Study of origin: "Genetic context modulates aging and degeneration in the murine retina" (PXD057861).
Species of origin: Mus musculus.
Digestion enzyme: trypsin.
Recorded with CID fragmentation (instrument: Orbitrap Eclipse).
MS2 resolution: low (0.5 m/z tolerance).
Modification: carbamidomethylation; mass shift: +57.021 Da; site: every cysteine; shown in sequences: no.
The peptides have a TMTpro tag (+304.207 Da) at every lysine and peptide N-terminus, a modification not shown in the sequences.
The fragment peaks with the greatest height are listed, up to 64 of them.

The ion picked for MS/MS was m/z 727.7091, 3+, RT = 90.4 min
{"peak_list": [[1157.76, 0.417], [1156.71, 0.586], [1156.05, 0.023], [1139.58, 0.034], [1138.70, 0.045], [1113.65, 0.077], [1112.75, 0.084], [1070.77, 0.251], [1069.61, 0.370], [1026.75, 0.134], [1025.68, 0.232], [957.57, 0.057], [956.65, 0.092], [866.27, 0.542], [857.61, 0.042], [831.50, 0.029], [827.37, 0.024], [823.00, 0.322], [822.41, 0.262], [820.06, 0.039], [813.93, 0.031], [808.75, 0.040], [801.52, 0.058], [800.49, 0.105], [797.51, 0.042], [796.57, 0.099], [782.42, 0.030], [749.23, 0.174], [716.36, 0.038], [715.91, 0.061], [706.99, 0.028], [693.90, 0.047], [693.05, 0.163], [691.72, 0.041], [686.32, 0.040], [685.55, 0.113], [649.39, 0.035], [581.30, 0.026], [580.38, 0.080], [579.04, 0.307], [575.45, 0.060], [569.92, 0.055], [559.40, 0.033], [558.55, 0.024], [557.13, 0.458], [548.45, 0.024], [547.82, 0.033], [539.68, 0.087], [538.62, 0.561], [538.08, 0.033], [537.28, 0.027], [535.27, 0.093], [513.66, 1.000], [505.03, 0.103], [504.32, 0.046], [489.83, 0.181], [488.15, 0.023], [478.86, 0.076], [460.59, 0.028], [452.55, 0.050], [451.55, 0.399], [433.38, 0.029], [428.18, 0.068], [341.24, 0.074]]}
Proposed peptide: FGASECISPQDFSK - 99%
Molecular formula: C84[13C]14H151N19[15N]4O30S; Monoisotopic mass: 2180.1069 Da; Explained intensity: 76%; Bonds covered: 9 of 13; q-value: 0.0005; Protein: Alcohol dehydrogenase class-3 (Adh5, P28474); Residues: 235-248; Taxon: Mus musculus; Observed mass: 2180.105 Da; Cleavage: one end was not made by the enzyme; Residues the ladder does not order: F1-A3, S4-E5, P9-Q10
Peaks accounted for:
- 451.55: y(1)
- 513.66: y(6)++
- 535.27: b(7)++
- 538.62: y(2)
- 539.68: y(2) isotope
- 557.13: y(7)++
- 569.92: b(8)-H2O++
- 579.04: b(8)++
- 580.38: b(3)
- 581.30: b(3) isotope
- 685.55: y(3)
- 749.23: b(11)++ or y(10)-H2O++
- 796.57: b(5)
- 797.51: b(5) isotope
- 800.49: y(4)
- 822.41: b(12)++
- 866.27: b(13)++
- 956.65: b(6)
- 957.57: b(6) isotope
- 1025.68: y(6)
- 1026.75: y(6) isotope
- 1069.61: b(7)
- 1070.77: b(7) isotope
- 1112.75: y(7)
- 1138.70: b(8)-H2O
- 1139.58: b(8)-H2O isotope
- 1156.71: b(8)
- 1157.76: b(8) isotope